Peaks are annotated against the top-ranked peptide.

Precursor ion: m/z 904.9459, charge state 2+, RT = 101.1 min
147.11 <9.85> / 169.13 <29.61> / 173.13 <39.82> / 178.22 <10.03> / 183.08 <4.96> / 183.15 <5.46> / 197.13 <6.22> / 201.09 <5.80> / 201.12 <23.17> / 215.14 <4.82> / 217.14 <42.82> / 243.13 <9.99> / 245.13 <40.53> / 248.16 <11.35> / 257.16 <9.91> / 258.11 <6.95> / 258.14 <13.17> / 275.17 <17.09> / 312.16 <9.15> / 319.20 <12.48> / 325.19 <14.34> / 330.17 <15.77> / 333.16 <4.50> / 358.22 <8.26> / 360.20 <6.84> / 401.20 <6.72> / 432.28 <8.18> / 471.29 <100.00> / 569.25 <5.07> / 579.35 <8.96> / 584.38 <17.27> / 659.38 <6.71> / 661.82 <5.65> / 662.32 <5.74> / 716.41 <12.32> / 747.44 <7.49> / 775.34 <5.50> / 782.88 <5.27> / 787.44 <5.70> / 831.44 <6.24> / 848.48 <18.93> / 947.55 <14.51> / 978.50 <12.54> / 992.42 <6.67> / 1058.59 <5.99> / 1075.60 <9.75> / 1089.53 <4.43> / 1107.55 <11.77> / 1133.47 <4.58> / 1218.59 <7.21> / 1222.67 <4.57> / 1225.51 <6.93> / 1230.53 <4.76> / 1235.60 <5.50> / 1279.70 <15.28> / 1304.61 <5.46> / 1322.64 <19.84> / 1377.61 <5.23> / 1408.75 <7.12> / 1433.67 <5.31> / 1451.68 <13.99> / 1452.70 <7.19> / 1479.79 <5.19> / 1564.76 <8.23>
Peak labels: y1 (147.11) | y2 (248.16) | y3 (319.20) | y4 (432.28) | y5 (579.35) | y6 (716.41) | y7 (831.44) | y8 (978.50) | y9 (1107.55) | y10 (1235.60) | y11 (1322.64) | y11²⁺ (661.82) | y12 (1451.68) | y13 (1564.76) | y13²⁺ (782.88) | b2 (245.13) | b3 (358.22) | b10 (1230.53) | b11 (1377.61) | y9-H2O (1089.53) | y10-NH3 (1218.59) | y11-H2O (1304.61) | y12-H2O (1433.67) | a2 (217.14)
Leading candidate: LMLESQEFDHFLATK
Certainty: secure, 99%
PTMs: none
Formula: C82H125N19O25S
Monoisotopic mass: 1807.8815 Da
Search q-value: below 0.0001
Taxon: Homo sapiens
Neutral mass: 1807.877 Da
Order not shown by the fragments: L1-M2
Probable co-eluting peptide: SLEAEGFQVTYLPVQK (2+, m/z 904.97): b2 (201.12) | y2 (275.17) | b3 (330.17) | b4 (401.20) | y4 (471.29) | y5 (584.38) | y6 (747.44) | y7 (848.48) | y8 (947.55) | y11 (1279.70) | y12 (1408.75) | y13 (1479.79)

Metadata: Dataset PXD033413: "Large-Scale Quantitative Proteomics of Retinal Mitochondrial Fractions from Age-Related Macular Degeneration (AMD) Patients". Species of origin: Homo sapiens. The sample: material: retinal pigment epithelium, organelle-enriched fraction; clinical group: no AMD (Minnesota Grading System stage 1). Protease: trypsin. Tandem mass spectra were obtained on Orbitrap Fusion Lumos.